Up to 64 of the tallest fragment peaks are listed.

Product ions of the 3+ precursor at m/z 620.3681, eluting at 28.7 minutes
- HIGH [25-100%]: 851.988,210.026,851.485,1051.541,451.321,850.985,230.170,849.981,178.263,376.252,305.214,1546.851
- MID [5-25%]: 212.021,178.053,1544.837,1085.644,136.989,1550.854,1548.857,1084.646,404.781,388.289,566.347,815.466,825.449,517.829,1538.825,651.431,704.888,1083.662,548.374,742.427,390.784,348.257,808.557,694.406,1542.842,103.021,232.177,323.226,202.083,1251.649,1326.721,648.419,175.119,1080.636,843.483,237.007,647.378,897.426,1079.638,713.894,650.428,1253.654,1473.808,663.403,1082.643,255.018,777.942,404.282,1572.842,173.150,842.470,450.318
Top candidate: (+304.21)-AK(+304.21)PEMQDK(+304.21)
Conf.: 0.99
Chemical formula: C63[13C]21H142N14[15N]6O23S
Mass error: +1.1 ppm
Matched intensity: 25%
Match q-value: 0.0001
Source protein: Intersectin-1 (Itsn1, Q9Z0R4)
Position in protein: 695-702
Organism: Mus musculus
Precursor neutral mass: 1858.082 Da
Labelled peaks:
305.21	intact tag
348.26	a1+
376.25	b1+
404.78	b2++
451.32	y1+
517.83	b4++
566.35	y2+
647.38	b6++
694.41	y3+
704.89	b7++
742.43	y7++
808.56	b2+
825.45	y4+
1051.54	y6+

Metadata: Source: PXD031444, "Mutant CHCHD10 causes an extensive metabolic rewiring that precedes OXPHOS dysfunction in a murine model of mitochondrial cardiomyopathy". Organism(s): Mus musculus. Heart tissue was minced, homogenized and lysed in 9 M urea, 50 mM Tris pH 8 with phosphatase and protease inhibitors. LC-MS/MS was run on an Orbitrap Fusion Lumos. Conditions of this sample: material: heart. Peptides were generated by digestion with trypsin. The spectra come from Orbitrap Fusion Lumos, and fragmentation was by HCD.